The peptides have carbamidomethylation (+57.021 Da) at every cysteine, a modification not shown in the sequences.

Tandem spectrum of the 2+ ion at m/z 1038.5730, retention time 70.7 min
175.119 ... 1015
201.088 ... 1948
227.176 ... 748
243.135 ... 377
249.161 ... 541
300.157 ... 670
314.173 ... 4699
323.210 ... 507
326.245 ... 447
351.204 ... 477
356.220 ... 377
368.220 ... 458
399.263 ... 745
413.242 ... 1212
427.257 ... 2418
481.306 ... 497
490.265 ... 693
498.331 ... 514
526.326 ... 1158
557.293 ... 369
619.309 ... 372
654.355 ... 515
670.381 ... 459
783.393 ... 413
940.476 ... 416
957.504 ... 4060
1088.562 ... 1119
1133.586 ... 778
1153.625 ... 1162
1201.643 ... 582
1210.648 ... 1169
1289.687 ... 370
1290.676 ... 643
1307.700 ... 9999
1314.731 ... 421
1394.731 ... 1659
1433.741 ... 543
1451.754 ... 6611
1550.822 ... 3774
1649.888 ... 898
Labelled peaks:
* 175.119 = y1 +R
* 490.265 = y4 +LSD
* 619.309 = y5 +E
* 957.504 = y8 +PQL
* 1153.625 = y10 +PV
* 1210.648 = y11 +G
* 1307.700 = y12 +P
* 654.355 = y12²⁺
* 1394.731 = y13 +S
* 1451.754 = y14 +G
* 1550.822 = y15 +V
* 1649.888 = y16 +V
* 201.088 = b2 +AE
* 314.173 = b3 +L
* 427.257 = b4 +L
* 526.326 = b5 +V
* 940.476 = y8-NH3
* 1289.687 = y12-H2O
* 1290.676 = y12-NH3
* 1433.741 = y14-H2O
* 399.263 = a4
* 498.331 = a5
* 227.176 = internal LL
* 243.135 = internal EL
* 326.245 = internal LLV
* 351.204 = internal PGPV
* 356.220 = internal ELL
Potential peptides:
#1 AELLVVGSPGPVPQLELSDR (confident, 99%)
Mods: none
Elemental formula: C92H154N24O30
Monoisotopic mass: 2075.1263 Da
Explained intensity: 86%
Backbone bonds with an ion: 13 of 19
Taxon: Zalophus californianus
Residues whose order the peaks leave open: A1-E2, P11-V12, P13-L15, L17-D19

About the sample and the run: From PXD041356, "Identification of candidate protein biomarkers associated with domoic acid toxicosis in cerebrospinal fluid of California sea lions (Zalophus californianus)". Sample organism: Zalophus californianus. Sample conditions: material: cerebrospinal fluid; setting: stranded animals in rehabilitation, collected post-mortem. Protein digestion was performed with trypsin. Mass spectrometer used: Orbitrap Fusion Lumos.